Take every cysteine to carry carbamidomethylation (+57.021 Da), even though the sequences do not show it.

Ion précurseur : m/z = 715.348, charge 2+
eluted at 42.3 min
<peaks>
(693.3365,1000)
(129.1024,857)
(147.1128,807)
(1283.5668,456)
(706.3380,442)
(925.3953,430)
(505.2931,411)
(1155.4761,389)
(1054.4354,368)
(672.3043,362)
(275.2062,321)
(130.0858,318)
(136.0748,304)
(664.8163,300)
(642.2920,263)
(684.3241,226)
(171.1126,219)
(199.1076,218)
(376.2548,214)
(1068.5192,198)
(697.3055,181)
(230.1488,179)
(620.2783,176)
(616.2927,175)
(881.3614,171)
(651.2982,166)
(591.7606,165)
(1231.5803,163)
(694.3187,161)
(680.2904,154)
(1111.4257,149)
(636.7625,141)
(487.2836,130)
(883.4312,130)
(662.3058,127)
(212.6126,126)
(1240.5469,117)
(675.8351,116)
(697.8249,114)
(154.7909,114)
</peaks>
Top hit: TPYGQGLADETKK plus a sodium ion in place of a proton (+21.982 Da), site not determined
Certainty: fairly high, 90%
Precursor neutral mass: 1428.681 Da
Matched peaks: 147.1128 (y1 +K), 275.2062 (y2 +K), 376.2548 (y3 +T), 505.2931 (y4 +E), 883.4312 (y8), 1068.5192 (y10 +GQ), 1231.5803 (y11 +Y), 616.2927 (y11^2), 664.8163 (y12^2 +P), 199.1076 (b2 +TP), 925.3953 (b9), 1054.4354 (b10 +E), 1155.4761 (b11 +T), 1283.5668 (b12 +K), 642.2920 (b12^2), 129.1024 (y1-18), 130.0858 (y1-17), 487.2836 (y4-18), 171.1126 (a2), 706.3380 (precursor-18^2), 230.1488 (internal TK), 136.0748 (immonium Y)

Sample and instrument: The digest was prepared with trypsin. The fragmentation method was HCD, and the measurements were made on Orbitrap Exploris 480.